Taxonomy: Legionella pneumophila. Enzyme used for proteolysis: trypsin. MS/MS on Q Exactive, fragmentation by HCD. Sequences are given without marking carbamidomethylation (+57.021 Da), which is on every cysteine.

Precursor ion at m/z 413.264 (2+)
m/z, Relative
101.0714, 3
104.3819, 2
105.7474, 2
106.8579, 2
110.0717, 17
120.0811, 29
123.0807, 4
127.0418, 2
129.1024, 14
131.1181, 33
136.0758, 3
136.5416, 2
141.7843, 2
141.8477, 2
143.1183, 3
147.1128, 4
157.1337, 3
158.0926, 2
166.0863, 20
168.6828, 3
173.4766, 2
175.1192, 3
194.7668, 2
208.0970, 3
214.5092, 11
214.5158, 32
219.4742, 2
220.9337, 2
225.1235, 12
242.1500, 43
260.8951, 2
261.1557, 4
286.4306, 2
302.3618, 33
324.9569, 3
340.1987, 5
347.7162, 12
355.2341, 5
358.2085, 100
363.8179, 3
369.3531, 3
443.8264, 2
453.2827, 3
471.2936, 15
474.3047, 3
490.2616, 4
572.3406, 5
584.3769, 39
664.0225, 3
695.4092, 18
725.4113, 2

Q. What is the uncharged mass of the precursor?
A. M = (m/z − 1.00728) × 2 = 824.513 Da.

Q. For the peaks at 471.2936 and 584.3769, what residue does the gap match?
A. Subtraction gives 113.0833, which matches the residue mass of leucine or isoleucine (L/I) (113.0841).

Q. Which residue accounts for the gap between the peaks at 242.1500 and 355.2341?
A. Peak-to-peak difference 113.0841; matches leucine or isoleucine (L/I), residue mass 113.0841.

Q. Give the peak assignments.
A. y1 (147.1128); y3 (261.1557); y4 (358.2085); y5 (471.2936); y6 (584.3769); b2 (242.1500); b3 (355.2341); y1-H2O (129.1024); y4-H2O (340.1987); y7-NH3 (695.4092); b2-NH3 (225.1235); imm Q (101.0714)

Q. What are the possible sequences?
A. LQILPGGK (near certain, 99%)

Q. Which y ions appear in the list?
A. y1, y3, y4, y5 and y6.